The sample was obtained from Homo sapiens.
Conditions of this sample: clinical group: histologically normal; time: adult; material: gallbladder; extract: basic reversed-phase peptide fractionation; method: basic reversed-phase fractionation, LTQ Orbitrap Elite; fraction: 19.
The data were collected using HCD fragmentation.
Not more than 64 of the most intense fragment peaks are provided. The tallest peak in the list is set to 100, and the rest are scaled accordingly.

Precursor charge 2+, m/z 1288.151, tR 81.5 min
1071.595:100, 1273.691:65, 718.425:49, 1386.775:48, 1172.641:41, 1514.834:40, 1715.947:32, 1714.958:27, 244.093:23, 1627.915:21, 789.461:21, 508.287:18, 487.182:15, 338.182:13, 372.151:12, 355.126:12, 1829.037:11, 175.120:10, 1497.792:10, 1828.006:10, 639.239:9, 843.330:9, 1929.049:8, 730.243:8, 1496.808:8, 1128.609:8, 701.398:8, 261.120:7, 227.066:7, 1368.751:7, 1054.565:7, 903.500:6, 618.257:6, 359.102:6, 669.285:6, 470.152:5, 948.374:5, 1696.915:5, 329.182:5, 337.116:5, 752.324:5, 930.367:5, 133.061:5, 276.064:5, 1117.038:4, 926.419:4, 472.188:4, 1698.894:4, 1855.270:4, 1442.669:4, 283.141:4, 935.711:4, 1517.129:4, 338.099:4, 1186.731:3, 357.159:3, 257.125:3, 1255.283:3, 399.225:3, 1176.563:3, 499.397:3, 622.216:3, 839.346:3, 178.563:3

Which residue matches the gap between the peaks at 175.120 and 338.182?
Gap 163.062: tyrosine (Y), residue mass 163.063.

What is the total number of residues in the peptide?
It contains 23 residues.

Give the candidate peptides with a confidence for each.
  DQQDC[+57.0215]TLSLQLTTPANAPIGLYR | 99%

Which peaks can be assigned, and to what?
1071.595 -> y10, 1273.691 -> y12, 718.425 -> y6, 1386.775 -> y13, 1172.641 -> y11, 1514.834 -> y14, 1715.947 -> y16 13C, 1714.958 -> y16, 244.093 -> b2, 1627.915 -> y15, 789.461 -> y7, 508.287 -> y4, 487.182 -> b4, 338.182 -> y2, 372.151 -> b3, 355.126 -> b3-NH3, 175.120 -> y1, 843.330 -> b7-H2O, 730.243 -> b6-H2O, 701.398 -> y6-NH3, 227.066 -> b2-NH3, 1054.565 -> y10-NH3, 903.500 -> y8, 470.152 -> b4-NH3, 948.374 -> b8, 329.182 -> internal SLQ, 930.367 -> b8-H2O, 276.064 -> internal DC[+57.0215], 283.141 -> internal PAN, 257.125 -> internal QQ

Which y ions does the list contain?
y1, y2, y4, y6, y7, y8, y10, y11, y12, y13, y14, y15 and y16.

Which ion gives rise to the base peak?
m/z 1071.595 is labelled y10, which refers to the last 10 residues (PANAPIGLYR), charge 1+.

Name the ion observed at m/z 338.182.
The peak at m/z 338.182 is y2: the last 2 residues (YR), charge 1+.